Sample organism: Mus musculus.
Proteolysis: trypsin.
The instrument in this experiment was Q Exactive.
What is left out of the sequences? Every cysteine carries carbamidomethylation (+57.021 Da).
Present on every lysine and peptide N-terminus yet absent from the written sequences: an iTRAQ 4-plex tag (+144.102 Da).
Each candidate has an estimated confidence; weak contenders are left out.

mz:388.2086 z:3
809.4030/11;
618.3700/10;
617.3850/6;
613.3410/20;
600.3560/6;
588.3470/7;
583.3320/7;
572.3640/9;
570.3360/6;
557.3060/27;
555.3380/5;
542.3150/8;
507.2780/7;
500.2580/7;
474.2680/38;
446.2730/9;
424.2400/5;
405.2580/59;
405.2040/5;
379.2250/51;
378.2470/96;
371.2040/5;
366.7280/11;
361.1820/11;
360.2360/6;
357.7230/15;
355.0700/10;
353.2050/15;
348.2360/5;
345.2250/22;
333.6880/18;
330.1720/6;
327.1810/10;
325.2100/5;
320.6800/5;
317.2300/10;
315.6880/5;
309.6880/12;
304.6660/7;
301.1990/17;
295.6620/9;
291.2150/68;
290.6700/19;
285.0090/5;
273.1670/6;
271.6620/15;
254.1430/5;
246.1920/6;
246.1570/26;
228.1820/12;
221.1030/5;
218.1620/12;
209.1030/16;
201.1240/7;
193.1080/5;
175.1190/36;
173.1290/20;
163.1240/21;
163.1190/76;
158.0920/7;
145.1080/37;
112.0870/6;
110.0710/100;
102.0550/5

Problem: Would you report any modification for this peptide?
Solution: Yes, list oxidation on M4.

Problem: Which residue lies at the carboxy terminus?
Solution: Lysine, K.

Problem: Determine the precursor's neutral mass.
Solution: In daltons, 1161.604, from (m/z − 1.00728) × 3.

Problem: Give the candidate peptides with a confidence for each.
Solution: TVEM(+15.99)HNK (secure)

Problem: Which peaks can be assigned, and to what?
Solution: 102.0550 immonium E; 110.0710 immonium H; 145.1080 whole tag; 218.1620 a1; 246.1570 b1; 271.6620 y3++; 291.2150 y1; 317.2300 a2; 345.2250 b2; 405.2580 y2; 446.2730 a3; 474.2680 b3; 542.3150 y3; 557.3060 b4-CH4SO

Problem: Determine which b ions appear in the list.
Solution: b1, b2 and b3.